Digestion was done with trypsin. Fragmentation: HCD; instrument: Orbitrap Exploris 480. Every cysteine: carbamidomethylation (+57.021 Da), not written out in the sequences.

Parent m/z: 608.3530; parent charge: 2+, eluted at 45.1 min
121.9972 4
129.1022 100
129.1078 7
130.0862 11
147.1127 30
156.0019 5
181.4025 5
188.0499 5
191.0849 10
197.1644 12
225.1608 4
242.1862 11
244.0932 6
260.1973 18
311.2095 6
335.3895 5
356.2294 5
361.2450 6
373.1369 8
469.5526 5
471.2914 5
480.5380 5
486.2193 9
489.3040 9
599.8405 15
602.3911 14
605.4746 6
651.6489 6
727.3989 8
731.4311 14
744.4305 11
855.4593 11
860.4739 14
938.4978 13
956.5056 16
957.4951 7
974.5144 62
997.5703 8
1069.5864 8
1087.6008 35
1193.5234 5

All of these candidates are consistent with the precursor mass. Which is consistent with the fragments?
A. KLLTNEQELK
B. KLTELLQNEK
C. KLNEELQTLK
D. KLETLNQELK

Select C (KLNEELQTLK).

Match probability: 0.99
Annotated peaks:
- y1-H2O+, 129.1022
- y1-NH3+, 130.0862
- y1+, 147.1127
- b2-NH3+, 225.1608
- b2+, 242.1862
- NE internal, 244.0932
- y2+, 260.1973
- b3+, 356.2294
- y3+, 361.2450
- NEE internal, 373.1369
- y4-H2O+, 471.2914
- LNEE internal, 486.2193
- y4+, 489.3040
- prec-NH3++, 599.8405
- y5+, 602.3911
- b6+, 727.3989
- y6+, 731.4311
- b7+, 855.4593
- y7+, 860.4739
- b8-H2O+, 938.4978
- b8+, 956.5056
- y8-NH3+, 957.4951
- y8+, 974.5144
- b9+, 1069.5864
- y9+, 1087.6008